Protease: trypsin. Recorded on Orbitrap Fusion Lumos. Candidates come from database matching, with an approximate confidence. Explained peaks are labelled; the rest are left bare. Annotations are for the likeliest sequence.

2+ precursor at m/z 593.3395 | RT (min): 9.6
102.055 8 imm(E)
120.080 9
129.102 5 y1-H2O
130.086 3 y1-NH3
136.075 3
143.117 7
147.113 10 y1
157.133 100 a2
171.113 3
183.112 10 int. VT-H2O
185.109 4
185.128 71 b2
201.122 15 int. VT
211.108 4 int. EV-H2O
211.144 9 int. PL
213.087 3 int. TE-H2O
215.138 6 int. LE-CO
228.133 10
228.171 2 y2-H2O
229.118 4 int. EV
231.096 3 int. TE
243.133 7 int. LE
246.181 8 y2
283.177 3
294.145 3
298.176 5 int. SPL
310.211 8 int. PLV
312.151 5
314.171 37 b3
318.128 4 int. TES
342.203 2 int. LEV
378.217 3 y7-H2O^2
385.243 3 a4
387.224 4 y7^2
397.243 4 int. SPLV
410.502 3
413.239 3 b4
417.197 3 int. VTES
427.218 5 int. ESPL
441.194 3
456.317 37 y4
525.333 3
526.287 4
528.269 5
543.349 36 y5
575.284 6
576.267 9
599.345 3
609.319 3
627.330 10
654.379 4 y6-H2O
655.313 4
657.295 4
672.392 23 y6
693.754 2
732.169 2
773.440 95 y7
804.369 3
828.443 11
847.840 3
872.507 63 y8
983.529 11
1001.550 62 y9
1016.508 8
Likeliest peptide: ALEVTESPLVK - 99%
Modified residues: none
Molecular formula: C53H92N12O18
Explained intensity: 82%
Cleavages seen: 8 of 10